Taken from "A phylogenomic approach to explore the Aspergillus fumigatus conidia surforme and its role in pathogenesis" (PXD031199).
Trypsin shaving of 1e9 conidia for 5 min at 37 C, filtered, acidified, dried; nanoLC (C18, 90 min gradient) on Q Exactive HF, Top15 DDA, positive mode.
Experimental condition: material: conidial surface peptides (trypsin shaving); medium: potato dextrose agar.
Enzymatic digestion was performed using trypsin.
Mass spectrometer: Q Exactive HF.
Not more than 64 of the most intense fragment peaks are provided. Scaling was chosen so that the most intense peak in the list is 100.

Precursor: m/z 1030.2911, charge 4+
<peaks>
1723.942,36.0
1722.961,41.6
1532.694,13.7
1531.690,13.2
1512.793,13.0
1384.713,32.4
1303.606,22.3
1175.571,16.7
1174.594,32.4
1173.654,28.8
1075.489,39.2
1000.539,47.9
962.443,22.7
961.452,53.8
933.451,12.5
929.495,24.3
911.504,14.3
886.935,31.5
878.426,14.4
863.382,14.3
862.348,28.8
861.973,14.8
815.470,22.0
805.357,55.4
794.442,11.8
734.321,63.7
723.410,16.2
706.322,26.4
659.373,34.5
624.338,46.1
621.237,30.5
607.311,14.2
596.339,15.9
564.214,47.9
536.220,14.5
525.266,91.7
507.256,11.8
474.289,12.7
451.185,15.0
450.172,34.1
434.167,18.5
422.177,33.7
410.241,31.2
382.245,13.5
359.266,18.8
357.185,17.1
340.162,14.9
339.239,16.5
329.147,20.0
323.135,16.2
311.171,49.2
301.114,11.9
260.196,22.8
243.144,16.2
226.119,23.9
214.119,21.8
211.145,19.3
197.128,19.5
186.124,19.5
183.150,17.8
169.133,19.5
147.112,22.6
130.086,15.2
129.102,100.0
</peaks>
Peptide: (pyro)-QSNHNGLAGVNVENNKIPVNVDVPIKGNNVANGVANDVLK, firm
Chemical formula: C176H289N55O59; Monoisotopic mass: 4117.1305 Da; Error: +1.2 ppm; Intensity explained: 81%; Backbone bonds with an ion: 22 of 39; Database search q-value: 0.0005; Protein match: Uncharacterized protein (AFUA_4G09310, Q4WPH8); Location: 157-196; Observed mass: 4117.135 Da; Order not shown by the fragments: Q1-H4, G9-V10, V12-E13, K16-I17, P18-D22, P24-I25, G27-V30, G33-V34, A35-N36
Explained peaks:
- 129.102: y1-H2O
- 525.266: int PVNVD
- 734.321: b7
- 805.357: b8
- 961.452: b10
- 311.171: int PVN
- 564.214: b5
- 1000.539: y10
- 624.338: int PVNVDV
- 1722.961: y17
- 1075.489: b11
- 659.373: y6
- 450.172: b4
- 422.177: a4
- 1384.713: y14
- 886.935: b17 2+
- 410.241: int PVNV
- 621.237: b6
- 1173.654: y23 2+
- 706.322: a7
- 929.495: y9
- 260.196: y2
- 147.112: y1
- 1303.606: b13
- 815.470: y8
- 214.119: int VN
- 329.147: int NVD
- 169.133: int PV-CO
- 197.128: int PV
- 186.124: int KG
- 211.145: int IP
- 359.266: y3
- 183.150: int IP-CO
- 357.185: int NNK
- 339.239: int KIP
- 243.144: int NK
- 130.086: y1-NH3
- 861.973: y17 2+
- 536.220: a5
- 878.426: b17-NH3 2+
- 911.504: y18 2+
- 1532.694: b15 13C
- 1531.690: b15
- 1512.793: y15
- 474.289: y4
- 933.451: a10
- 301.114: int AND